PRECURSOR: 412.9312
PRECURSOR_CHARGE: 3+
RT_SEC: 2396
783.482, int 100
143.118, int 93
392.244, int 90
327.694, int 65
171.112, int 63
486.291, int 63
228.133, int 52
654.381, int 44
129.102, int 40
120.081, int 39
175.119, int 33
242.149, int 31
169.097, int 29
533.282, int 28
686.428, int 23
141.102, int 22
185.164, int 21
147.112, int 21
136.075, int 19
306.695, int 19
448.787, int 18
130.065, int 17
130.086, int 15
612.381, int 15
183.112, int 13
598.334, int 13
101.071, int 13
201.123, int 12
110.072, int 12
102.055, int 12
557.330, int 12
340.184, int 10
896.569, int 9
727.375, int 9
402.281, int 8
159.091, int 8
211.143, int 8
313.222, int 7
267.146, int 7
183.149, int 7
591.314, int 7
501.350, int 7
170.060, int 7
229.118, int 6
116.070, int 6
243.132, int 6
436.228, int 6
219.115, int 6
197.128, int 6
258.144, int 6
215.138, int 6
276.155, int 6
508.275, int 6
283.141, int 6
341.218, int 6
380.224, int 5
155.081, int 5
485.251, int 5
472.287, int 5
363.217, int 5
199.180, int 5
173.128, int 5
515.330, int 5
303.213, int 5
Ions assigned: 175.119: y1 +R, 303.213: y2 +K, 402.281: y3 +V, 501.350: y4 +V, 686.428: y6 +GQ, 783.482: y7 +P, 392.244: y7++, 896.569: y8 +L, 448.787: y8++, 171.112: b2 +LG, 242.149: b3 +A, 341.218: b4 +V, 612.381: y5-NH3, 306.695: y5-NH3++, 143.118: a2, 313.222: a4, 155.081: internal-PG, 183.149: internal-LP-CO, 211.143: internal-LP, 228.133: internal-QV, 283.141: internal-PGQ, 101.071: Imm-Q
ID: LGAVLPGQVVKR, 0.99
Calculated monoisotopic mass: 1235.7714 Da
Precursor error: +0.3 ppm
Protein: Hydrocephalus-inducing protein homolog (HYDIN, Q4G0P3)
Position in protein: 4427-4438
Stretches of unproven order: L1-G2, G7-Q8

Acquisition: Source species: Homo sapiens. Proteolysis: trypsin. Fragmentation used: HCD.